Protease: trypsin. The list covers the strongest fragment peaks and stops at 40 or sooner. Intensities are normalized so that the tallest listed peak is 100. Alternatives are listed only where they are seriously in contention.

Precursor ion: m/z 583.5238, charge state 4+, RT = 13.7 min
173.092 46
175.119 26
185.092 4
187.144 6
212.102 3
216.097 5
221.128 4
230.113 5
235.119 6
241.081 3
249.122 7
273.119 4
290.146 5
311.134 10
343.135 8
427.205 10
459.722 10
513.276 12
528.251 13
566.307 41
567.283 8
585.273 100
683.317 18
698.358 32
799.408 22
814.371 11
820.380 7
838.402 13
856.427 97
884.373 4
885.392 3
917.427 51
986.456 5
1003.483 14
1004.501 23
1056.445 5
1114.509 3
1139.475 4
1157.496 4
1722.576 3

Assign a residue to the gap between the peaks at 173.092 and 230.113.
The separation is 57.021, consistent with glycine (G) at residue mass 57.021.

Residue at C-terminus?
The residue is arginine (R).

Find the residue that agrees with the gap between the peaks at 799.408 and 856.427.
Spacing 57.019 -> glycine (G), residue mass 57.021.

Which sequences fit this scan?
TAGNTTGTHNTGNTFGTIGTHDR
Estimated confidence: very strong

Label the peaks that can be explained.
b2 (173.092), y1 (175.119), b3-H2O (212.102), internal-NT (216.097), internal-TF-CO (221.128), b3 (230.113), internal-TF (249.122), y2-NH3 (273.119), y2 (290.146), y3 (427.205), y4 (528.251), y5 (585.273), y6 (698.358), y7 (799.408), y8 (856.427)

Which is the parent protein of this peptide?
Uncharacterized protein (SMACR_08340, A0A8S8ZIX7), residues 245 to 267.

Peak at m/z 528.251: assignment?
The ion y4 accounts for m/z 528.251: the last 4 residues (THDR), charge 1+.

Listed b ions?
b2 and b3.